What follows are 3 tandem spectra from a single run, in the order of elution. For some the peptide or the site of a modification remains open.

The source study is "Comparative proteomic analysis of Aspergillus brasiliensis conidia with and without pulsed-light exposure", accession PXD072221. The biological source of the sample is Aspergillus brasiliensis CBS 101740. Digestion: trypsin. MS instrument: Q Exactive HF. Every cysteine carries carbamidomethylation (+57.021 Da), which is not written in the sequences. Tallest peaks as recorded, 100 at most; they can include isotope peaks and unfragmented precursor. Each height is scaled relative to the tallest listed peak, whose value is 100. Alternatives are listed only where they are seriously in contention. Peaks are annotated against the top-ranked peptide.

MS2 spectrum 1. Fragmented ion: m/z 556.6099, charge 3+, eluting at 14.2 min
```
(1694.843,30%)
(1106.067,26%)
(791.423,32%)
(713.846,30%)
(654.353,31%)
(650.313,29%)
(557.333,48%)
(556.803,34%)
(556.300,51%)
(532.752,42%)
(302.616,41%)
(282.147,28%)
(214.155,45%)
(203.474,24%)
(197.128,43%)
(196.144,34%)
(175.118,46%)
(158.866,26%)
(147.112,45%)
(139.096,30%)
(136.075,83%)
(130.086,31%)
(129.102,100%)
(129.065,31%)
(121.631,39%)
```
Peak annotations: y1 +K at 147.11 | y5 at 654.35 | y6 +H at 791.42 | y9 2+ +SDA at 532.75 | y13 2+ at 713.85 | y1-H2O at 129.10 | y1-NH3 at 130.09 | b3-NH3 at 282.15 | a2 at 214.16 | int(GA) at 129.07 | imm Y at 136.08
ID: QIGAAYSDAHIQHEK (confidence 0.90)

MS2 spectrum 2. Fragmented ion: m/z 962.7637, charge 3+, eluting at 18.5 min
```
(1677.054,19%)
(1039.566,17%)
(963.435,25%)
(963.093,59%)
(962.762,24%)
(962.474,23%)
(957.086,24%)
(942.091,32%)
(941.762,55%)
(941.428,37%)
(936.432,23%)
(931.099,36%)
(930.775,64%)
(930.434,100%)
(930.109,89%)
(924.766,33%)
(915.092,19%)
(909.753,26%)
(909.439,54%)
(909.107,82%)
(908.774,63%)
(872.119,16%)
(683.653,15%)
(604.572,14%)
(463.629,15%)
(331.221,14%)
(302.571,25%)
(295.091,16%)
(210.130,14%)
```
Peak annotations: none made
ID: no reliable match

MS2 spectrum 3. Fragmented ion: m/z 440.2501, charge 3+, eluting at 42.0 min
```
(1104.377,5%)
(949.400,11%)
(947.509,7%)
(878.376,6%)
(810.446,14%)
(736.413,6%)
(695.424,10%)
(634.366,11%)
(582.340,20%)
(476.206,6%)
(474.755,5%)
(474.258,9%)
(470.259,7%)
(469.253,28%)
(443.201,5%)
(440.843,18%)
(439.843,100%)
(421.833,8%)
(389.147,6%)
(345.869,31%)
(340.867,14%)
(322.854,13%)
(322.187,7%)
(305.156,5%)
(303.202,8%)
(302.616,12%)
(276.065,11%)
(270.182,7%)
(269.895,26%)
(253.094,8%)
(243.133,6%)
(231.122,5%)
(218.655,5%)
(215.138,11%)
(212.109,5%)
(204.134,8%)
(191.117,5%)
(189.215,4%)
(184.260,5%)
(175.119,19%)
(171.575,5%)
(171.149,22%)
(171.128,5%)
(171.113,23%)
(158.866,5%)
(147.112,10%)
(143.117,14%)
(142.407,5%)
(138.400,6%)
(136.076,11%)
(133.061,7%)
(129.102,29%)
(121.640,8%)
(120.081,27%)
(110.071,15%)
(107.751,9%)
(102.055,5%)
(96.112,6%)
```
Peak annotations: none made
ID: no reliable match
Several fragments fit a peptide of similar m/z: LEKHDLIFFR, 3+, precursor 439.92. Ions: y1 at 175.12 | b2 at 243.13 | y2 at 322.19 | y3 at 469.25 | y4 at 582.34 | y5 at 695.42 | y6 at 810.45 | y7 at 947.51